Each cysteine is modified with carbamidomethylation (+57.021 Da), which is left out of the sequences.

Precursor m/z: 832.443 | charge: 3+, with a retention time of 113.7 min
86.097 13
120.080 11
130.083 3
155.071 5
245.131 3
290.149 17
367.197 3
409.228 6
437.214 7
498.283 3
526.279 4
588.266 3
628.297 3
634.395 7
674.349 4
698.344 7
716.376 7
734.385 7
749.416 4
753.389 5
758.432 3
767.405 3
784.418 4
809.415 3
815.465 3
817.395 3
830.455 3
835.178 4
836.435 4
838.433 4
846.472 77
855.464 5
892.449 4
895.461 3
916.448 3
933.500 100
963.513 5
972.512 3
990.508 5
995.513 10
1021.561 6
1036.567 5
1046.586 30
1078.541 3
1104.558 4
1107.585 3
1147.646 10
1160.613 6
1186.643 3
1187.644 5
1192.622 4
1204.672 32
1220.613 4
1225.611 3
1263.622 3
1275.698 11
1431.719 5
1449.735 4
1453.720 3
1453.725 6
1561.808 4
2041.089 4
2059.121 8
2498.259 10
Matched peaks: {"Imm-L/I": 86.097, "Imm-F": 120.080, "b3+": 290.149, "b4+": 437.214, "y6+": 634.395, "b7-H2O+": 716.376, "b7+": 734.385, "y7+": 749.416, "y8+": 846.472, "y9+": 933.500, "y20-H2O++": 972.512, "y21-NH3++": 1021.561, "y10+": 1046.586, "y11+": 1147.646, "y12-H2O+": 1186.643, "y12-NH3+": 1187.644, "y12+": 1204.672, "b12+": 1220.613, "y13+": 1275.698, "b15-H2O+": 1431.719, "b15+": 1449.735, "y16+": 1561.808, "y21-H2O+": 2041.089, "y21+": 2059.121}
ID: AAFFPSISLTANAGTLSPDLGGLFK (prob. 99%)
Mods: none
Molecular formula: C116H179N27O34
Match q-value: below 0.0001
From protein: Outer membrane protein (oprM, C3KBN2)
Species: Pseudomonas fluorescens
Observed mass: 2494.307 Da

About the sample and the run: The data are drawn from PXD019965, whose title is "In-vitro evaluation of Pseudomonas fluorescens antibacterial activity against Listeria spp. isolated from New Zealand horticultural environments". The sample was taken from Pseudomonas fluorescens. Digested with trypsin. Measured on TripleTOF 6600.